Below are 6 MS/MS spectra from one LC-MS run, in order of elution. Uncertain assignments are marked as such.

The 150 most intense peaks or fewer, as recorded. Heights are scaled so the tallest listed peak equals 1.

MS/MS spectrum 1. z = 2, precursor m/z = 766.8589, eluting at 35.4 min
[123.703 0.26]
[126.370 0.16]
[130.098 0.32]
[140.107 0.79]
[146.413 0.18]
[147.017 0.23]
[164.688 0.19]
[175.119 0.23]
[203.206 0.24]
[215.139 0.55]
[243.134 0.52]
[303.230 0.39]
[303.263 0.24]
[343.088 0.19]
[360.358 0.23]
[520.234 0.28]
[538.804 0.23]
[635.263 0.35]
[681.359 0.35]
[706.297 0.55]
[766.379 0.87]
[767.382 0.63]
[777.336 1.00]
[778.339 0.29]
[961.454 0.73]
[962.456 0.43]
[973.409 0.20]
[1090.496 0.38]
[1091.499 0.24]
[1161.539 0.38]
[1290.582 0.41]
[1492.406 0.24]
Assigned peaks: 175.119 = y(1) +R; 520.234 = y(4) +ESE; 635.263 = y(5) +D; 706.297 = y(6) +A; 777.336 = y(7) +A; 961.454 = y(8) +K[Propionyl]; 1090.496 = y(9) +E; 1161.539 = y(10) +A; 1290.582 = y(11) +E; 243.134 = b(2) +LE; 215.139 = a(2); 778.339 = y(7) isotope; 962.456 = y(8) isotope; 1091.499 = y(9) isotope
Ranking:
  LEEAEK[Propionyl]AADESER	good, 90%
Mods: propionylation on K6; Share of listed intensity explained: 52%; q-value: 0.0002

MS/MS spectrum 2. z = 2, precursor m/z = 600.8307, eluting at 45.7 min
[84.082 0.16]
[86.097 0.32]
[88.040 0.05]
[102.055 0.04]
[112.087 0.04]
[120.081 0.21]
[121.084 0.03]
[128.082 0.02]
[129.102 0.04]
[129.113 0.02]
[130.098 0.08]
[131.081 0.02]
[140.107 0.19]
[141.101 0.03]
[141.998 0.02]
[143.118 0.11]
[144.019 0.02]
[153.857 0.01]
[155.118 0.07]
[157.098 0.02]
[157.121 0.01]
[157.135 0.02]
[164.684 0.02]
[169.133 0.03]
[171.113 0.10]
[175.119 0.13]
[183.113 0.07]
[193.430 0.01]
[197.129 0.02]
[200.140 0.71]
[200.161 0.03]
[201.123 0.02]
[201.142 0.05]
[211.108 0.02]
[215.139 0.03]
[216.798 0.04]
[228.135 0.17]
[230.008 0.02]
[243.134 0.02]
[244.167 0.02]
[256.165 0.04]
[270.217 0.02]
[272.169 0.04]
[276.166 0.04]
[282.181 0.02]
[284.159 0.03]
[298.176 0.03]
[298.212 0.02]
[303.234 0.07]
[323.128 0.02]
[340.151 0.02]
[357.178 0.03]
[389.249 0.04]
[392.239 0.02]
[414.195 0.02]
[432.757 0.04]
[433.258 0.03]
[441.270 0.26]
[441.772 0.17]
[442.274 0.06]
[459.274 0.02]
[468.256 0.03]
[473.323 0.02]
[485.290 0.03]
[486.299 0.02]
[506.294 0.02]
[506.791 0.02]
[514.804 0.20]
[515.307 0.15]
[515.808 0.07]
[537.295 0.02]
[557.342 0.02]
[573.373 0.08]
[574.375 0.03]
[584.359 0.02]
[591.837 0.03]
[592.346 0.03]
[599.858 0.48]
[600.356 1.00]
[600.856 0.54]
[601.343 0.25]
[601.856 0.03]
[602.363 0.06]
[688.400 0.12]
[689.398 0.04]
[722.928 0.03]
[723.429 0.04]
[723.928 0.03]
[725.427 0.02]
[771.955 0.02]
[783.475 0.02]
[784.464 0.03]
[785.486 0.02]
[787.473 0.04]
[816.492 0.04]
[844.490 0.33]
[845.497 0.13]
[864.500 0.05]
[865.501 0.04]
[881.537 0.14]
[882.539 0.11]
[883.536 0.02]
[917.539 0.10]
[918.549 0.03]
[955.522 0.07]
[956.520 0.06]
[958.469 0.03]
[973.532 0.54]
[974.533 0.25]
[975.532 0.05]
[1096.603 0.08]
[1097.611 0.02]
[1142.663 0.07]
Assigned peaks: 175.119 = y(1) +R; 276.166 = y(2) +T; 389.249 = y(3) +L; 573.373 = y(4) +K[Propionyl]; 688.400 = y(5) +D; 787.473 = y(6) +V; 844.490 = y(7) +G; 973.532 = y(8) +E; 228.135 = b(2) +NI; 357.178 = b(3) +E; 414.195 = b(4) +G; 955.522 = y(8)-H2O; 211.108 = b(2)-NH3; 340.151 = b(3)-NH3; 200.140 = a(2); 129.102 = internal GV-CO; 157.098 = internal GV; 197.129 = internal LT-H2O; 215.139 = internal LT; 243.134 = internal IE; 270.217 = internal K[Propionyl]L-CO; 298.212 = internal K[Propionyl]L; 86.097 = immonium L/I; 88.040 = immonium D; 102.055 = immonium E; 112.087 = immonium R-NH3; 129.113 = immonium R; 201.142 = a(2) isotope; 574.375 = y(4) isotope; 689.398 = y(5) isotope; 845.497 = y(7) isotope; 956.520 = y(8)-H2O isotope; 974.533 = y(8) isotope; 975.532 = y(8) 2nd isotope
Ranking:
  NIEGVDK[Propionyl]LTR	good, 90%
Mods: propionylation on K7; Share of listed intensity explained: 37%; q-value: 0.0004

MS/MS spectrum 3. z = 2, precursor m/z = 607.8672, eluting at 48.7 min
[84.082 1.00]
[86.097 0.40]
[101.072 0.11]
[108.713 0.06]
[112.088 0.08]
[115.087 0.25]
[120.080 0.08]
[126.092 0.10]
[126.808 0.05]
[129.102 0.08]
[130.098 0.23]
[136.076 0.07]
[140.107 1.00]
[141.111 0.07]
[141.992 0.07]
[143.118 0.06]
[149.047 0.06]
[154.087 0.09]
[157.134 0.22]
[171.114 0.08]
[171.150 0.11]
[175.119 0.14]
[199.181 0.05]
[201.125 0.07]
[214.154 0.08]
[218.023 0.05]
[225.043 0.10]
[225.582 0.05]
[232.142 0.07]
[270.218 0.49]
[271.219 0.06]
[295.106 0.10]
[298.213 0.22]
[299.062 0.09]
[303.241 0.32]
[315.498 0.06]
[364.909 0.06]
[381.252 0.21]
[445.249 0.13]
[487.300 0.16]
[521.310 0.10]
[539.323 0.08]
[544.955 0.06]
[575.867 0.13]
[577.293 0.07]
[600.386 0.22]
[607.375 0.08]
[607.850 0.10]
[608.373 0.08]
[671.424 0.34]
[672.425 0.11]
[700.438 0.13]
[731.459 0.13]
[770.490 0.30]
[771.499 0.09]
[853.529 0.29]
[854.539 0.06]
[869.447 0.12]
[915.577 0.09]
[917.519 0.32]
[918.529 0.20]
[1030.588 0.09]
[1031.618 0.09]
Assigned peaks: 175.119 = y(1) +R; 232.142 = y(2) +G; 487.300 = y(4) +AK[Propionyl]; 600.386 = y(5) +L; 671.424 = y(6) +A; 770.490 = y(7) +V; 917.519 = y(8) +M[Oxidation]; 298.213 = b(2) +K[Propionyl]L; 445.249 = b(3) +M[Oxidation]; 853.529 = y(8)-CH4SO; 381.252 = b(3)-CH4SO; 157.134 = a(1); 270.218 = a(2); 575.867 = precursor-CH4SO++; 86.097 = immonium L/I; 112.088 = immonium R-NH3; 271.219 = a(2) isotope; 672.425 = y(6) isotope; 771.499 = y(7) isotope; 854.539 = y(8)-CH4SO isotope; 918.529 = y(8) isotope
Ranking:
  K[Propionyl]LM[Oxidation]VALAK[Propionyl]GR	good, 85%
Mods: propionylation on K1, oxidation on M3 and propionylation on K8; Share of listed intensity explained: 42%; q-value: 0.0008

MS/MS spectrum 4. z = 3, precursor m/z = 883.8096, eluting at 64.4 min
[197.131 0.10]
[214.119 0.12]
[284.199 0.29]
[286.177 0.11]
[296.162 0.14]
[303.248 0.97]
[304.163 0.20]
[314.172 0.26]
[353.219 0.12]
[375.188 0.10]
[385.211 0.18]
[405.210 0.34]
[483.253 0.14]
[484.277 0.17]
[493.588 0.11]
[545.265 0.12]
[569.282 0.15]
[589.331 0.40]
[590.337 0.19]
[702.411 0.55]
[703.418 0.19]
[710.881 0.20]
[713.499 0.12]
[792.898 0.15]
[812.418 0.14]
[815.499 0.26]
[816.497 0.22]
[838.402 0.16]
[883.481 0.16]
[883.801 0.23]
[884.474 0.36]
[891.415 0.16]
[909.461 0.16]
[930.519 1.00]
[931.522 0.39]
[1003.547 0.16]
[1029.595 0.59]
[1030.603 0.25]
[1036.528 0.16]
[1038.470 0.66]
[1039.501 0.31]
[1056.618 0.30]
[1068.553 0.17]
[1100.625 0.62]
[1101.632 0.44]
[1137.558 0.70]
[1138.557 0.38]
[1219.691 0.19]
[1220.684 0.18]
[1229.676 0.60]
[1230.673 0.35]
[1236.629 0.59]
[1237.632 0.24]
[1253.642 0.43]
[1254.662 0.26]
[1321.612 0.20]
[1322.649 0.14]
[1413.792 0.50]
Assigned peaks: 304.163 = y(2) +ER; 405.210 = y(3) +T; 589.331 = y(4) +K[Propionyl]; 702.411 = y(5) +L; 815.499 = y(6) +I; 930.519 = y(7) +D; 1029.595 = y(8) +V; 1100.625 = y(9) +A; 1229.676 = y(10) +E; 1413.792 = y(11) +K[Propionyl]; 838.402 = b(9); 1038.470 = b(11) +AE; 1137.558 = b(12) +V; 569.282 = b(12)++; 1236.629 = b(13) +V; 710.881 = b(14)++ +K[Propionyl]; 891.415 = b(10)-H2O; 909.461 = b(18)-NH3++; 284.199 = internal VK[Propionyl]; 286.177 = internal K[Propionyl]T; 296.162 = internal K[Propionyl]E-H2O; 314.172 = internal K[Propionyl]E; 385.211 = internal K[Propionyl]EA; 484.277 = internal VK[Propionyl]EA; 590.337 = y(4) isotope; 703.418 = y(5) isotope; 816.497 = y(6) isotope; 931.522 = y(7) isotope; 1030.603 = y(8) isotope; 1101.632 = y(9) isotope; 1138.557 = b(12) isotope; 1230.673 = y(10) isotope; 1237.632 = b(13) isotope
Ranking:
  TVHAGEVGSAEVVK[Propionyl]EAVDILK[Propionyl]TER	good, 90%
Mods: propionylation on K14 and propionylation on K21; Share of listed intensity explained: 68%; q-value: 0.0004

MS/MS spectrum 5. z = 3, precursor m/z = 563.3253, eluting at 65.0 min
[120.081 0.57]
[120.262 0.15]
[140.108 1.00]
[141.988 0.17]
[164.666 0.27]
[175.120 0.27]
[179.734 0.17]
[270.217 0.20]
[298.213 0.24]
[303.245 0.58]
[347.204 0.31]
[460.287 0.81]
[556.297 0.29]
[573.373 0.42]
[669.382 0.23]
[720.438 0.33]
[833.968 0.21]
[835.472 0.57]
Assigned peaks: 175.120 = y(1) +R; 347.204 = y(3) +TA; 460.287 = y(4) +L; 573.373 = y(5) +L; 720.438 = y(6) +F; 835.472 = y(7) +D; 298.213 = b(2) +K[Propionyl]I; 556.297 = b(4) +EE; 669.382 = b(5) +I; 270.217 = a(2); 120.081 = immonium F
Ranking:
  K[Propionyl]IEEIK[Propionyl]DFLLTAR	fair, 70%
  [Propionyl]-KIEEIK[Propionyl]DFLLTAR	speculative, 20%

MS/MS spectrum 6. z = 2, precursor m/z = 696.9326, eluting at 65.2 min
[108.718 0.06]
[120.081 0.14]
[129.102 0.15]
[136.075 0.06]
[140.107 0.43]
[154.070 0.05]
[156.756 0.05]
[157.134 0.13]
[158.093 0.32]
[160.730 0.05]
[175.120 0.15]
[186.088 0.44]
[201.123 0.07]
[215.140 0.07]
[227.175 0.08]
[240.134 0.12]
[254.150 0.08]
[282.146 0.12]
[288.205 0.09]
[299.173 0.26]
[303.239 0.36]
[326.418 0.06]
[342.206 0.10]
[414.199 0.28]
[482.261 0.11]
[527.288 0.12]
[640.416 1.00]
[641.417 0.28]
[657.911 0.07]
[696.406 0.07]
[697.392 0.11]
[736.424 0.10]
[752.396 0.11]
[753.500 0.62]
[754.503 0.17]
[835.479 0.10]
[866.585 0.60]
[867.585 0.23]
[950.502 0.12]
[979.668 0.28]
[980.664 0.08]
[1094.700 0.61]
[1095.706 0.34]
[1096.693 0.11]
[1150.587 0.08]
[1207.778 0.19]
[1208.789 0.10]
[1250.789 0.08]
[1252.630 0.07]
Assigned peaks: 175.120 = y(1) +R; 640.416 = y(5); 753.500 = y(6) +L; 866.585 = y(7) +L; 979.668 = y(8) +L; 1094.700 = y(9) +D; 1207.778 = y(10) +L; 186.088 = b(2) +NA; 299.173 = b(3) +L; 414.199 = b(4) +D; 527.288 = b(5) +L; 282.146 = b(3)-NH3; 736.424 = b(7)-NH3; 158.093 = a(2); 227.175 = internal LL; 342.206 = internal LDL; 641.417 = y(5) isotope; 754.503 = y(6) isotope; 867.585 = y(7) isotope; 980.664 = y(8) isotope; 1095.706 = y(9) isotope; 1208.789 = y(10) isotope
Ranking:
  NALDLLLPK[Propionyl]LAR	good, 90%
Mods: propionylation on K9; Share of listed intensity explained: 68%; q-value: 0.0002

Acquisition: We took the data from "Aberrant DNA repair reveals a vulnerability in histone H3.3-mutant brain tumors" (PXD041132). Sample origin: Homo sapiens. Experimental condition: run type: blank. The protease used was trypsin. Peptides were fragmented with HCD and the spectra were recorded on Q Exactive HF.